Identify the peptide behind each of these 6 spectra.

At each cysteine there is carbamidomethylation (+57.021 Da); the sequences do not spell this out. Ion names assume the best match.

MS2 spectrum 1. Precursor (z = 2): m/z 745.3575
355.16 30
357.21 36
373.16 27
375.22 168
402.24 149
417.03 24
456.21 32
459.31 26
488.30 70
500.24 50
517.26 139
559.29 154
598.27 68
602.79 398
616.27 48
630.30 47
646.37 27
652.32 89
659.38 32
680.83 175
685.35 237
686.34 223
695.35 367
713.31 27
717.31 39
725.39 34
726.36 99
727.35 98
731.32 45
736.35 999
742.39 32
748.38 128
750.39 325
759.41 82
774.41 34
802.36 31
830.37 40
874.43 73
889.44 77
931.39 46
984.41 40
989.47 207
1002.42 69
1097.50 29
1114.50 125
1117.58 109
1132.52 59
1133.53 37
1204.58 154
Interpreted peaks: 375.22 [y2 +K(succ)K], 488.30 [y3 +L], 559.29 [y4 +A], 759.41 [y6 +AE], 874.43 [y7 +D], 989.47 [y8 +D], 1117.58 [y9 +K], 1204.58 [y10 +S], 602.79 [y10^2+], 652.32 [y11^2+ +V], 680.83 [y12^2+ +G], 373.16 [b4], 616.27 [b6 +KD], 731.32 [b7 +D], 802.36 [b8 +A], 931.39 [b9 +E], 1002.42 [b10 +A], 357.21 [y2-H2O], 742.39 [y6-NH3], 355.16 [b4-H2O], 598.27 [b6-H2O], 713.31 [b7-H2O], 984.41 [b10-H2O], 1097.50 [b11-H2O], 774.41 [a8], 736.35 [precursor-H2O^2+]
Sequences that fit: {"EGVSKDDAEALK(succ)K": "90%"}
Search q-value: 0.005
Residues the ladder does not order: K12-K13

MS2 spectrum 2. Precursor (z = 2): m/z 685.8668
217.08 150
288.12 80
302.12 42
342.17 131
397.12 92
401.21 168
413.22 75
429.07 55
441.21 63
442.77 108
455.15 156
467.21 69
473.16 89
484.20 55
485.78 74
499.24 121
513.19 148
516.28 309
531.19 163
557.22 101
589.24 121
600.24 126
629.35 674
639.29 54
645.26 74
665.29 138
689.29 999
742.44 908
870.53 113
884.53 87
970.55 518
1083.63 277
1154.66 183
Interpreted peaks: 516.28 [y4], 629.35 [y5 +L], 742.44 [y6 +I], 970.55 [y7 +K(succ)], 485.78 [y7^2+], 1083.63 [y8 +L], 1154.66 [y9 +A], 217.08 [b2 +SE], 401.21 [b4 +AL], 499.24 [y4-NH3], 288.12 [b3 or y2]
Sequences that fit: {"SEALK(succ)ILNNIR": "90%"}
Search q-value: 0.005
Residues the ladder does not order: S1-E2, N8-R11

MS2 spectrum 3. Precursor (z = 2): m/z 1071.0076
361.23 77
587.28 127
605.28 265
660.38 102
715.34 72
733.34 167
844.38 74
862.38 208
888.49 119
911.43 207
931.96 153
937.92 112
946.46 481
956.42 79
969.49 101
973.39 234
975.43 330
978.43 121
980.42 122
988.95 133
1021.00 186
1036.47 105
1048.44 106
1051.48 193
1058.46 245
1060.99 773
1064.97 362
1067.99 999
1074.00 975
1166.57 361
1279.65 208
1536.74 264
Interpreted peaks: 361.23 [y3 +TLK], 660.38 [y6 +DIA], 888.49 [y7 +K(succ)], 1051.48 [y8 +Y], 1166.57 [y9 +D], 1279.65 [y10 +I], 1536.74 [y12 +QE], 911.43 [y15^2+ +EGV], 605.28 [b6], 733.34 [b7 +Q], 862.38 [b8 +E], 975.43 [b9 +I], 937.92 [y16-H2O^2+], 587.28 [b6-H2O], 715.34 [b7-H2O], 844.38 [b8-H2O]
Sequences that fit: {"FTAEGVQEIDYK(succ)DIATLK": "90%"}
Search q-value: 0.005
Residues the ladder does not order: F1-A3, E4-V6, D13-A15, T16-K18

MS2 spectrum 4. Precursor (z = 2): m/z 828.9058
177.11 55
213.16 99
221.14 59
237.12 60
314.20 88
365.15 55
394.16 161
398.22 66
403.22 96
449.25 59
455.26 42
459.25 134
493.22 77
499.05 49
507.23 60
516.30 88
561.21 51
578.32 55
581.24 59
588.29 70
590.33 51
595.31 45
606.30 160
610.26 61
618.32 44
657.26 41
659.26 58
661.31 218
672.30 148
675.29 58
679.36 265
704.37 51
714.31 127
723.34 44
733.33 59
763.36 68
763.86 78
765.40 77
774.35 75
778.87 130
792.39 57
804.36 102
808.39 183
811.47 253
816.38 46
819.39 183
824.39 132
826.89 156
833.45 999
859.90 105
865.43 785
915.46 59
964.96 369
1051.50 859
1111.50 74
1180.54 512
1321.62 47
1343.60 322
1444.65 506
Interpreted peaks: 403.22 [y2 +K(succ)R], 516.30 [y3 +L], 679.36 [y4 +Y], 808.39 [y5 +E], 865.43 [y6 +G], 1051.50 [y7 +W], 1180.54 [y8 +E], 1343.60 [y9 +Y], 672.30 [y9^2+], 1444.65 [y10 +T], 213.16 [b2 +IV], 314.20 [b3 +T], 606.30 [b5 +YE], 792.39 [b6 +W], 661.31 [y4-H2O], 763.36 [y11-H2O^2+], 459.25 [b4-H2O], 588.29 [b5-H2O], 774.35 [b6-H2O], 449.25 [a4], 578.32 [a5], 714.31 [y10-H2O^2+ or y10-NH3^2+]
Sequences that fit: {"IVTYEWGEYLK(succ)R": "90%"}
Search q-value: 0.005
Residues the ladder does not order: I1-V2, K11-R12

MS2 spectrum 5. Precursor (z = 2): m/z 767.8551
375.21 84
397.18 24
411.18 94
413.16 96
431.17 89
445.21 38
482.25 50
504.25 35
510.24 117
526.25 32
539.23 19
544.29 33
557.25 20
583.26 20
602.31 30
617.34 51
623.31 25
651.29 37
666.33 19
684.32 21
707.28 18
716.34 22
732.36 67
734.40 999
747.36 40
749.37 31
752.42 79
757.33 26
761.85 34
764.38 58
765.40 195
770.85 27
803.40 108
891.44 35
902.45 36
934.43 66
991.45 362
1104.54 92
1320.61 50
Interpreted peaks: 375.21 [y2 +K(succ)K], 504.25 [y3 +E], 617.34 [y4 +I], 803.40 [y6 +AD], 934.43 [y7 +M], 991.45 [y8 +G], 1104.54 [y9 +L], 1320.61 [y11 +DT], 431.17 [b4], 544.29 [b5 +L], 413.16 [b4-H2O], 526.25 [b5-H2O], 583.26 [b6-H2O]
Sequences that fit: {"DVDTLGMADIEK(succ)K": "90%"}
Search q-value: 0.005
Residues the ladder does not order: D1-V2, D3-T4, A8-D9, K12-K13

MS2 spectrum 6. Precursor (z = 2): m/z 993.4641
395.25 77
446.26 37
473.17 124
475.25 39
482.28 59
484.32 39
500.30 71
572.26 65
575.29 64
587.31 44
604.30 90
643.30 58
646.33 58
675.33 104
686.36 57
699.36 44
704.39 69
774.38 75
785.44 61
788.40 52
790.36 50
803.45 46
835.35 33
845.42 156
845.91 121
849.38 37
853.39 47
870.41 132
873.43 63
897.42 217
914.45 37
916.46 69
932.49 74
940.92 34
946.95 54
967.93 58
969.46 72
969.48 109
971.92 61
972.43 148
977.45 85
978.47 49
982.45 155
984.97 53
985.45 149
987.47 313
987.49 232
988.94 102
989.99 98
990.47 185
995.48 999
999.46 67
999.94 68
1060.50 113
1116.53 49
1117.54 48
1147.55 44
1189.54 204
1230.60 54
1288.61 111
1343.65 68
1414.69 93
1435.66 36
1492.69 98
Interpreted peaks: 475.25 [y4], 604.30 [y5 +E], 675.33 [y6 +A], 788.40 [y7 +L], 916.46 [y8 +Q], 987.47 [y9 +A], 1116.53 [y10 +E], 1343.65 [y12 +NL], 1414.69 [y13 +A], 473.17 [b3 +DEK(succ)], 572.26 [b4 +V], 643.30 [b5 +A], 870.41 [b7 +NL], 999.46 [b8 +E], 587.31 [y5-NH3], 969.48 [y9-H2O], 853.39 [b7-NH3], 982.45 [b8-NH3], 985.45 [precursor-NH3^2+]
Sequences that fit: {"DEK(succ)VANLEAQLAEAQTR": "85%"}
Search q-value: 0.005
Residues the ladder does not order: D1-K3, N6-L7, A14-R17

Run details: The peptides result from digestion with trypsin. Fragment tolerance: 0.5 m/z.